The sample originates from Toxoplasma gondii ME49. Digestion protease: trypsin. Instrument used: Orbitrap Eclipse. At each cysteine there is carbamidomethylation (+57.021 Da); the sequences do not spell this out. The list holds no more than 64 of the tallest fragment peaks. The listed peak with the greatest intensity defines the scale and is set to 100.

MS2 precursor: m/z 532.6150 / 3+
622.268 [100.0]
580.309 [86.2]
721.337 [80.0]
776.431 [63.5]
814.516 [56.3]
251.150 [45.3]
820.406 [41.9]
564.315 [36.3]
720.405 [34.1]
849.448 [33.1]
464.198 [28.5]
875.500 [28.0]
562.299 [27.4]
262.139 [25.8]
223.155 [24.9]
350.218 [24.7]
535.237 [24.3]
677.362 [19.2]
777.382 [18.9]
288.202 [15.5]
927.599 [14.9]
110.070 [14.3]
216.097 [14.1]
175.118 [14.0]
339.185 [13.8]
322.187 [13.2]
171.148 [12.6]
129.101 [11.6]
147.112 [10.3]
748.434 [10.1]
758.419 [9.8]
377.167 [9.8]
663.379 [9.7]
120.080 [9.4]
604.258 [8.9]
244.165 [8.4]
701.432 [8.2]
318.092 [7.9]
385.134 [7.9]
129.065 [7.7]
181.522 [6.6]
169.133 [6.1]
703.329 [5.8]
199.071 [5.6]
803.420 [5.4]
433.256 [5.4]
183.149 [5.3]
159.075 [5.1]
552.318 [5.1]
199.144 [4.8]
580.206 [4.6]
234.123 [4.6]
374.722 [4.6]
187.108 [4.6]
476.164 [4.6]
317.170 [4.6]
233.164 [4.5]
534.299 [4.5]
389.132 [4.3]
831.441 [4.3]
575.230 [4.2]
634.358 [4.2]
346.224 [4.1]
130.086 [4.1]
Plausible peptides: {"LHVTEPVVVSASDDK": "almost certain, 99%"}
PTMs: none | Elemental formula: C69H114N18O25 | Precursor error: +1.8 ppm | Cleavages seen: 12 of 14 | Precursor neutral mass: 1594.823 Da
Assignments: {"imm H": 110.070, "y1-H2O": 129.101, "y1-NH3": 130.086, "y1": 147.112, "internal SA": 159.075, "internal VV-CO": 171.148, "internal VS": 187.108, "internal VV": 199.144, "a2": 223.155, "b2": 251.150, "y2": 262.139, "internal SDD": 318.092, "b6++": 339.185, "b3": 350.218, "y3": 377.167, "internal ASDD": 389.132, "b4-H2O": 433.256, "y4": 464.198, "y5": 535.237, "a5": 552.318, "b5-H2O": 562.299, "b5": 580.309, "y6-H2O": 604.258, "y6": 622.268, "b6": 677.362, "y7-H2O": 703.329, "y7": 721.337, "a7": 748.434, "b7-H2O": 758.419, "b7": 776.431, "y8": 820.406, "b8": 875.500}